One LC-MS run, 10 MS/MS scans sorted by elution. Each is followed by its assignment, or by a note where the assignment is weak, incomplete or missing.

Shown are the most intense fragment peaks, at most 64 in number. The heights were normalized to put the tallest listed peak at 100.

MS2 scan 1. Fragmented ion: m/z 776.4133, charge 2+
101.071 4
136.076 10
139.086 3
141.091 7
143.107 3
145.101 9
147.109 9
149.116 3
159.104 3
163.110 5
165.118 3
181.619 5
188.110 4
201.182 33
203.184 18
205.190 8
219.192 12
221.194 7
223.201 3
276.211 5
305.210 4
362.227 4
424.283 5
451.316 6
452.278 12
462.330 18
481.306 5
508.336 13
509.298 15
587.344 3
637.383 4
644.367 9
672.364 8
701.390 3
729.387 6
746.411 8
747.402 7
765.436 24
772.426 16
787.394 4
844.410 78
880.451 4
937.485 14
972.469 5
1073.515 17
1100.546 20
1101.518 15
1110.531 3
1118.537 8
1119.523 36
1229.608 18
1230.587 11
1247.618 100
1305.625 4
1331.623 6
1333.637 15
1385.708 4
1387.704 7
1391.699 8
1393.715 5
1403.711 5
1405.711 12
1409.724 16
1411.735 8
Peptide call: [iTRAQ8plex]-FYGDQE[Carbamidomethyl]K[iTRAQ8plex]
Confidence: fair
Close rivals: [iTRAQ8plex]-FYGD[Carbamidomethyl]QEK[iTRAQ8plex] (speculative)
The site of the modification is ambiguous.
Peak labels for the leading candidate: 101.071 immonium Q, 136.076 immonium Y, 305.210 intact tag, 424.283 a1, 451.316 y1, 452.278 b1, 587.344 a2, 637.383 y2, 644.367 a3, 672.364 b3, 765.436 y3, 787.394 b4, 937.485 y5, 1073.515 a6, 1100.546 y6, 1101.518 b6

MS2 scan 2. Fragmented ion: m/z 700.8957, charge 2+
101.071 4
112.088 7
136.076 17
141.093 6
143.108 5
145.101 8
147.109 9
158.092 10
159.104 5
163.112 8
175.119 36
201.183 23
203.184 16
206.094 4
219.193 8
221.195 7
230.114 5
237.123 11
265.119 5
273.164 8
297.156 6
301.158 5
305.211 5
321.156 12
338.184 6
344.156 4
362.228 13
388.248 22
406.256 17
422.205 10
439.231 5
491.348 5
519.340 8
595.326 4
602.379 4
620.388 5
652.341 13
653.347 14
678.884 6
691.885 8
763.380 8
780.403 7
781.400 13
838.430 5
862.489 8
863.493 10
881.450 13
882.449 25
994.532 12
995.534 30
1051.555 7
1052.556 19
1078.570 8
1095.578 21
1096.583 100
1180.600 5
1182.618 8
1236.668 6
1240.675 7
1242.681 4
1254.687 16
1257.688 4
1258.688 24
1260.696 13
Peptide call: [iTRAQ8plex]-TLTQGGVTYR via the M+1 peak
Confidence: firm
Mods: an iTRAQ 8-plex tag on the N-terminus | Formula: C54[13C]7H102N17[15N]O19
Peak labels: 101.071 immonium Q, 112.088 immonium R-17, 136.076 immonium Y, 158.092 y1-17, 175.119 y1, 305.211 intact tag, 321.156 y2-17, 338.184 y2, 344.156 TQGG internal, 406.256 b1, 422.205 y3-17, 439.231 y3, 491.348 a2, 519.340 b2, 595.326 y5, 602.379 b3-18, 620.388 b3, 652.341 y6, 653.347 y6 M+1, 691.885 precursor-17^2, 763.380 y7-17, 780.403 y7, 781.400 y7 M+1, 862.489 b6, 863.493 b6 M+1, 881.450 y8, 882.449 y8 M+1, 994.532 y9, 995.534 y9 M+1

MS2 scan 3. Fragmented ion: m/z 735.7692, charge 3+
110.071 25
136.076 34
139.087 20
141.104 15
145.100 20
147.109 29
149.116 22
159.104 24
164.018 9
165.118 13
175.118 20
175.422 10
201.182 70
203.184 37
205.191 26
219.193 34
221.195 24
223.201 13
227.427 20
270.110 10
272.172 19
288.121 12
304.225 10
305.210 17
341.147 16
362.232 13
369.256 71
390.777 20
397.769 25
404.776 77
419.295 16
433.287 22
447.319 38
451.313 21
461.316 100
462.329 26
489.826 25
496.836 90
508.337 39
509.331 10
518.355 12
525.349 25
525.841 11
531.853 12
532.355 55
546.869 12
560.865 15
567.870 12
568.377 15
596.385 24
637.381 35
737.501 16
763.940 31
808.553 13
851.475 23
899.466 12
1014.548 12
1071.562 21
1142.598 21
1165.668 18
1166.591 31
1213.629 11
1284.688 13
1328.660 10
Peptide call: [iTRAQ8plex]-K[iTRAQ8plex]ALAAAGYDVE[Carbamidomethyl]K[iTRAQ8plex]
Confidence: tentative
Close rivals: [iTRAQ8plex]-K[iTRAQ8plex]ALAAAGYD[Carbamidomethyl]VEK[iTRAQ8plex] (speculative)
The site of the modification is ambiguous.
Peak labels for the leading candidate: 136.076 immonium Y, 305.210 intact tag, 369.256 b1^2, 404.776 b2^2, 451.313 y1, 461.316 b3^2, 496.836 b4^2, 532.355 b5^2, 567.870 b6^2, 596.385 b7^2, 637.381 y2, 737.501 b1, 808.553 b2, 851.475 y4, 1014.548 y5, 1071.562 y6, 1142.598 y7, 1213.629 y8, 1284.688 y9

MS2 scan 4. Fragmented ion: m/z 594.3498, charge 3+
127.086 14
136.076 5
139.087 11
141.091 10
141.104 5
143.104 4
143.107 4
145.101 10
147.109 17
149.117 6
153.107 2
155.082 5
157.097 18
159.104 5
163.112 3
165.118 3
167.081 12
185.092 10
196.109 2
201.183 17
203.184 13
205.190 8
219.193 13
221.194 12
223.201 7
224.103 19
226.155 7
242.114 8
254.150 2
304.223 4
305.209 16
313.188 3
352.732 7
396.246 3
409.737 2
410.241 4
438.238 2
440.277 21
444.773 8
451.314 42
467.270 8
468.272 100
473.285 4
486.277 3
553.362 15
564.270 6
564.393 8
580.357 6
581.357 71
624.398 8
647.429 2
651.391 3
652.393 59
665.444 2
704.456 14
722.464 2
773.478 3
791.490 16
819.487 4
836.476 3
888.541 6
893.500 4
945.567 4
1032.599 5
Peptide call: not identified

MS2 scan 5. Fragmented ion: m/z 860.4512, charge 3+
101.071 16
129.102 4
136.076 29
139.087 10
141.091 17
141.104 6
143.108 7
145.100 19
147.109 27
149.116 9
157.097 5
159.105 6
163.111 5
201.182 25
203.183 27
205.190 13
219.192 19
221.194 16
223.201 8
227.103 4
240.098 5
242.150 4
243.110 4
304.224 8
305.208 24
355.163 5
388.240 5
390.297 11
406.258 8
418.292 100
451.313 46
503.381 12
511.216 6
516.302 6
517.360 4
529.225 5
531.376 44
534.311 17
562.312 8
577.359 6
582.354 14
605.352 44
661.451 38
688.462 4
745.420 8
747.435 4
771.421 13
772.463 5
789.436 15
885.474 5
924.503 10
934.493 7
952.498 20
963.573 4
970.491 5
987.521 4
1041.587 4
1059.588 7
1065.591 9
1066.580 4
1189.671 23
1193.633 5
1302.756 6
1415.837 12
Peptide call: [iTRAQ8plex]-TQAPSYLQQN[Deamidated]GVQNYMK[iTRAQ8plex]
Confidence: fair
Close rivals: [iTRAQ8plex]-TQAPSYLQQNGVQNYMK[iTRAQ8plex] via the M+1 peak (speculative)
A deamidated peptide is hard to tell from a heavier isotope of the unmodified one.
Peak labels for the leading candidate: 101.071 immonium Q, 136.076 immonium Y, 305.208 intact tag, 406.258 b1, 451.313 y1, 516.302 b2-18, 534.311 b2, 577.359 a3, 582.354 y2, 605.352 b3, 745.420 y3, 771.421 b5-18, 789.436 b5, 924.503 a6, 934.493 b6-18, 952.498 b6, 970.491 y5-17, 987.521 y5, 1065.591 b7, 1193.633 b8

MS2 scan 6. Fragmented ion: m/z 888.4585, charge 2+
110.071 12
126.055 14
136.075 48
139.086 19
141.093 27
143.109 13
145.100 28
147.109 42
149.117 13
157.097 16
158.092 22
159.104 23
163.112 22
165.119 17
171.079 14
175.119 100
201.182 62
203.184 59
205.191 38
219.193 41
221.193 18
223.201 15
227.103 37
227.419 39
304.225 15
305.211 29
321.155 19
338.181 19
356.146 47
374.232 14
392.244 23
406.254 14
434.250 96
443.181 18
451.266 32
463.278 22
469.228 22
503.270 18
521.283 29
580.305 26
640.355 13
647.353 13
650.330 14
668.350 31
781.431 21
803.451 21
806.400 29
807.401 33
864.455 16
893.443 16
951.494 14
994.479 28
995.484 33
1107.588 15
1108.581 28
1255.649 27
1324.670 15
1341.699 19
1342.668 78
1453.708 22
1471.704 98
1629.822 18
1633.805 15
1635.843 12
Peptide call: [iTRAQ8plex]-ESFLTSPEELYR via the M+1 peak
Confidence: firm
Mods: an iTRAQ 8-plex tag on the N-terminus | Formula: C73[13C]7H123N18[15N]O26
Peak labels: 136.075 immonium Y, 158.092 y1-17, 175.119 y1, 305.211 intact tag, 321.155 y2-17, 338.181 y2, 356.146 PEE internal, 406.254 a1, 434.250 b1, 451.266 y3, 469.228 PEEL internal, 503.270 b2-18, 521.283 b2, 580.305 y4, 640.355 a3, 650.330 b3-18, 668.350 b3, 781.431 b4, 806.400 y6, 807.401 y6 M+1, 864.455 b5-18, 893.443 y7, 951.494 b6-18, 994.479 y8, 995.484 y8 M+1, 1107.588 y9, 1324.670 b9

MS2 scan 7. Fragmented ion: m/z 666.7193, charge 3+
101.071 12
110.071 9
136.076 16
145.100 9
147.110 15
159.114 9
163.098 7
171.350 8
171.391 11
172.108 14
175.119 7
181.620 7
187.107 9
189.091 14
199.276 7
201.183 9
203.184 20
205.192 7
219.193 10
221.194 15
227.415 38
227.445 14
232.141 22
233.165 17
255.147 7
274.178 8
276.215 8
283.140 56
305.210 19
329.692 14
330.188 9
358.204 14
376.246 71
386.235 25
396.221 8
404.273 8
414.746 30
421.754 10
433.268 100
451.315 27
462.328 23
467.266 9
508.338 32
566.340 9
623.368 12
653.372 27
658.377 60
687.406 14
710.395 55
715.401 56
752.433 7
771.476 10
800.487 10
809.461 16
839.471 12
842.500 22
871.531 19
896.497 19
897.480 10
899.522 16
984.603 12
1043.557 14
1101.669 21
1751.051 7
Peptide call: [iTRAQ8plex]-APGQLALFSVSD[Carbamidomethyl]K[iTRAQ8plex]
Confidence: fair
Peak labels: 101.071 immonium Q, 283.140 PGQ internal, 305.210 intact tag, 376.246 b1, 396.221 PGQL internal, 451.315 y1, 623.368 y2, 658.377 b4, 710.395 y3, 771.476 b5, 809.461 y4, 842.500 b6, 896.497 y5, 1043.557 y6

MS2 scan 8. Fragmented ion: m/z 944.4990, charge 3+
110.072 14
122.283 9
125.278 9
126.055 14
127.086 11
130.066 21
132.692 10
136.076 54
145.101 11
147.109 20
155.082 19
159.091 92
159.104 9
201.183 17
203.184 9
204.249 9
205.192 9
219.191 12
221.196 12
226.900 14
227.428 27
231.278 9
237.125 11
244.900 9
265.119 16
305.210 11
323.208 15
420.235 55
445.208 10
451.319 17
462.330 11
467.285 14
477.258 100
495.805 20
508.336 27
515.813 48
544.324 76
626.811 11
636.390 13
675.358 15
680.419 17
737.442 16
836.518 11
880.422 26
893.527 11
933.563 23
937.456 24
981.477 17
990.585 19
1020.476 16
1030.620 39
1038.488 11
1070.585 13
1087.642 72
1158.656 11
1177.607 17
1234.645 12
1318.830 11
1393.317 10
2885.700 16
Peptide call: unknown

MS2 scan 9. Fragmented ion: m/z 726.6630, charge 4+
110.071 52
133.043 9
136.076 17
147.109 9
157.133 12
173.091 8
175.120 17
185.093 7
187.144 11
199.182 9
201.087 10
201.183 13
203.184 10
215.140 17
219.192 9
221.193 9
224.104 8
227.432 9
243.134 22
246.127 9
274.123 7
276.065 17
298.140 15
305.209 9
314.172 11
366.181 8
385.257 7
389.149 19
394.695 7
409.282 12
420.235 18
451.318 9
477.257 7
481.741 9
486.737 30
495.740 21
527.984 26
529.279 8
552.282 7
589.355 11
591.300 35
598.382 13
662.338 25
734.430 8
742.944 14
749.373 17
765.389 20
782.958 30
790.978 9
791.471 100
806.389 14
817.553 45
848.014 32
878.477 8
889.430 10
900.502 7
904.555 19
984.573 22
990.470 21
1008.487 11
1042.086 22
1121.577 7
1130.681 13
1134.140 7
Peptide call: [iTRAQ8plex]-HFLLHASPPPLATHGPGPSLIQRR
Confidence: speculative
Close rivals: [iTRAQ8plex]-LGNLESVYIIHPEDVAHLFK[iTRAQ8plex] via the M+1 peak (speculative)
The fragments do not clearly separate these candidates.
Peak labels for the leading candidate: 110.071 immonium H, 175.120 y1

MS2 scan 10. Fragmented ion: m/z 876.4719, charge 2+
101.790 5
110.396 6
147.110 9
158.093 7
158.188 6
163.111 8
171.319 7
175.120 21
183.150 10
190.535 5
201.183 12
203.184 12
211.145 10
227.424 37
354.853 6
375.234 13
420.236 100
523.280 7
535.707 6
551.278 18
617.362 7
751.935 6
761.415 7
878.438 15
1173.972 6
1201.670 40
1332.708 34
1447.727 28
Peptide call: [iTRAQ8plex]-DMPLLSC[Propionamide]LESLR
Confidence: fair
Peak labels: 158.093 y1-17, 175.120 y1, 183.150 PL-28 internal, 211.145 PL internal, 375.234 y3, 420.236 b1, 523.280 a2, 551.278 b2, 617.362 y5, 761.415 b4, 878.438 y7, 1201.670 y10, 1332.708 y11

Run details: Species of origin: Capra hircus. Sample details: strain: Anhui white goat; material: ovary; itraq mix: prepubertal and pubertal ovaries. Enzyme: trypsin. Measured on Q Exactive HF.